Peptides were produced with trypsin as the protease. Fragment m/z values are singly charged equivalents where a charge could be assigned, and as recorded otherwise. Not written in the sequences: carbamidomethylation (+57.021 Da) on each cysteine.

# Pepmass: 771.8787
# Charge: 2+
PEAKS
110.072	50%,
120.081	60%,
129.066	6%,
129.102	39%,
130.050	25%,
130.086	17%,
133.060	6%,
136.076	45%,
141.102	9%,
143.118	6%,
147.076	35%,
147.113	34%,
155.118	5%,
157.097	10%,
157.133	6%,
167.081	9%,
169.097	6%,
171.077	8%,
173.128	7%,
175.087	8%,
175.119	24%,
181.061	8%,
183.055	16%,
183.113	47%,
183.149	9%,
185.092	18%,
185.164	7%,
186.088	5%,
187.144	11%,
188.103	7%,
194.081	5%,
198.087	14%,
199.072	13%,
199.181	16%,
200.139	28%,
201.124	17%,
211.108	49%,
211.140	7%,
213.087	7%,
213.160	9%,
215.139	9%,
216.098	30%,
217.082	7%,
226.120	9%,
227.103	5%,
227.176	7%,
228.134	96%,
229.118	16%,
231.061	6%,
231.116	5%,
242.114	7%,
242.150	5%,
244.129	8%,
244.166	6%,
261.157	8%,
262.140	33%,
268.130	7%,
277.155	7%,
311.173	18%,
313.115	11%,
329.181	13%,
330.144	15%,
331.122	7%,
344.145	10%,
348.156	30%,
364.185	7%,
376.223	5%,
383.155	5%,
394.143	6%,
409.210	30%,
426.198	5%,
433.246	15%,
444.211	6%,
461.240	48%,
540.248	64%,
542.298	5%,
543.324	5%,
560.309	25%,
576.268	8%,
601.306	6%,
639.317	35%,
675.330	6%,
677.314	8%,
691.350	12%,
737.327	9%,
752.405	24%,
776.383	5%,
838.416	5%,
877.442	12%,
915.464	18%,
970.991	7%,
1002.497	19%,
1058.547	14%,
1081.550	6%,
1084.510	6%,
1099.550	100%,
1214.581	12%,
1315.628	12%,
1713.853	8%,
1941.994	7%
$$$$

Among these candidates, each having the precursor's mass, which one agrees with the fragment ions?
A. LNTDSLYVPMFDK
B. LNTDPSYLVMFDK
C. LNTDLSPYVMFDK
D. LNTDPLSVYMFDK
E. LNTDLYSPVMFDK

B fits best.

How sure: confident, 99%
Fragment assignments: 120.081 imm. F; 129.102 y1-H2O; 130.086 y1-NH3; 136.076 imm. Y; 147.113 y1; 157.097 PS-CO internal; 167.081 PS-H2O internal; 185.092 PS internal; 185.164 LV-CO internal; 188.103 NT-CO internal; 198.087 NT-H2O internal; 199.072 TD-H2O internal; 200.139 a2; 211.108 b2-NH3; 213.087 DP internal; 213.160 LV internal; 216.098 NT internal; 217.082 TD internal; 228.134 b2; 231.116 VM internal; 244.129 y2-H2O; 262.140 y2; 277.155 YL internal; 311.173 b3-H2O; 313.115 NTD-H2O internal; 329.181 b3; 330.144 PSY-H2O internal; 331.122 NTD internal; 348.156 PSY internal; 364.185 SYL internal; 376.223 YLV internal; 394.143 MFD internal; 409.210 y3; 426.198 b4-H2O; 444.211 b4; 461.240 PSYL internal; 540.248 y4; 560.309 PSYLV internal; 639.317 y5; 691.350 PSYLVM internal; 752.405 y6; 915.464 y7; 1002.497 y8; 1099.550 y9; 1214.581 y10; 1315.628 y11